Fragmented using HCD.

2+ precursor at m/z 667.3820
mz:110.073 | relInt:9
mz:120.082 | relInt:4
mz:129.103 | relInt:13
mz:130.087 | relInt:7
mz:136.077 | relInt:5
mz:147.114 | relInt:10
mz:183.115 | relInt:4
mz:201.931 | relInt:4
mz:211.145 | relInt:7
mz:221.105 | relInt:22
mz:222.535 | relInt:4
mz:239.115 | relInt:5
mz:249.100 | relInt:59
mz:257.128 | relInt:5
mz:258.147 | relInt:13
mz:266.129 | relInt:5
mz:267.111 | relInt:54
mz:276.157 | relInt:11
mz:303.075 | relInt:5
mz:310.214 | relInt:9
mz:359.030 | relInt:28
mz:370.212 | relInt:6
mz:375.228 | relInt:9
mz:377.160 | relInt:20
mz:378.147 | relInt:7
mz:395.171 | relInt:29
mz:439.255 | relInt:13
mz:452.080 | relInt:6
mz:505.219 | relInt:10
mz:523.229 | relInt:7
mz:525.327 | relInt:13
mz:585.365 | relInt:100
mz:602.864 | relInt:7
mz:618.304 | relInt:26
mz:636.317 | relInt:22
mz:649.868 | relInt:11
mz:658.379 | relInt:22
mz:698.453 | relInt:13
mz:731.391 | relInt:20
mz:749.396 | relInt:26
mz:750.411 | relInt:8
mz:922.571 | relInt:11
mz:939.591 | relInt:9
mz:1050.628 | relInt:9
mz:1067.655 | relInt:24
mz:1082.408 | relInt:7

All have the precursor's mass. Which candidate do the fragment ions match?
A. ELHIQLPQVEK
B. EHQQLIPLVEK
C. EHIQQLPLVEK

EHQQLIPLVEK, candidate B.

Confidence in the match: very high
Annotated peaks: [(110.073, "imm. H"), (129.103, "y1-H2O"), (130.087, "y1-NH3"), (147.114, "y1"), (211.145, "internal IP"), (239.115, "a2"), (249.100, "b2-H2O"), (257.128, "internal QQ"), (258.147, "y2-H2O"), (266.129, "internal HQ"), (267.111, "b2"), (276.157, "y2"), (310.214, "internal PLV"), (370.212, "internal QQL"), (375.228, "y3"), (377.160, "b3-H2O"), (378.147, "b3-NH3"), (395.171, "b3"), (439.255, "internal PLVE"), (505.219, "b4-H2O"), (523.229, "b4"), (525.327, "y9-H2O++"), (585.365, "y5"), (602.864, "y10++"), (618.304, "b5-H2O"), (636.317, "b5"), (658.379, "precursor-H2O++"), (698.453, "y6"), (731.391, "b6-H2O"), (749.396, "b6"), (922.571, "y8-NH3"), (939.591, "y8"), (1050.628, "y9-NH3"), (1067.655, "y9")]